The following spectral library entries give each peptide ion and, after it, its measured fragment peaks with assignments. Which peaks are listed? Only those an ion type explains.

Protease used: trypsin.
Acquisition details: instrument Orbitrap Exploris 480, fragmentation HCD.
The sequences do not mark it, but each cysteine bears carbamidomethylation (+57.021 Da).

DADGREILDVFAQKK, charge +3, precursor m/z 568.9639
102.055/26 [immonium E]
120.081/94 [immonium F]
129.102/68 [y1-H2O]
130.086/16 [y1-NH3]
147.112/33 [y1]
159.076/100 [a2]
187.071/53 [b2]
275.207/20 [y2]
311.190/27 [y5++]
360.724/20 [y6++]
474.303/52 [y4]
621.371/95 [y5]
644.262/29 [b6]
702.400/28 [y12++]
720.436/31 [y6]
757.346/76 [b7]
759.919/55 [y13++]
835.466/56 [y7]
870.436/20 [b8]
948.553/16 [y8]
985.457/92 [b9]
1084.530/20 [b10]
Confidence: good, 90%